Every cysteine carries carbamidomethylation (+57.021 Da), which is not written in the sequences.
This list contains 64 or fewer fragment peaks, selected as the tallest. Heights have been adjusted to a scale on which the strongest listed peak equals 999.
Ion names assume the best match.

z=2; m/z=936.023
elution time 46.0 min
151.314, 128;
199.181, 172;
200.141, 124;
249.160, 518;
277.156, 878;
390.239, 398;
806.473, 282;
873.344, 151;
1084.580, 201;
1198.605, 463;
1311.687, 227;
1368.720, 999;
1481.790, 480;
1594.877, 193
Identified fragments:
806.47	y_6
1084.58	y_8 +YD
1198.61	y_9 +N
1311.69	y_10 +L
1368.72	y_11 +G
1481.79	y_12 +L
1594.88	y_13 +L
277.16	b_2 +IY
390.24	b_3 +L
249.16	a_2
Leading candidate: IYLLGLNYDEYILLR
Chance of being right: 99%
Could also be: n/a
Monoisotopic mass: 1870.0240 Da
Share of listed intensity explained: 89%
Backbone bonds with an ion: 7 of 14
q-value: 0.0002
Precursor neutral mass: 1870.031 Da
Order not shown by the fragments: I1-Y2, Y8-D9, E10-R15

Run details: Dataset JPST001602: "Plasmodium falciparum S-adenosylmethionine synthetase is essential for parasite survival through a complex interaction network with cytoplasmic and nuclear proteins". Conditions of this sample: organism: Plasmodium falciparum; strain: NF54; extract: streptavidin pull-down of biotinylated proteins; method: nanoLC-MS/MS Orbitrap Exploris 480 DDA positive mode. Enzymatic digestion was performed using trypsin. Dissociation method: HCD.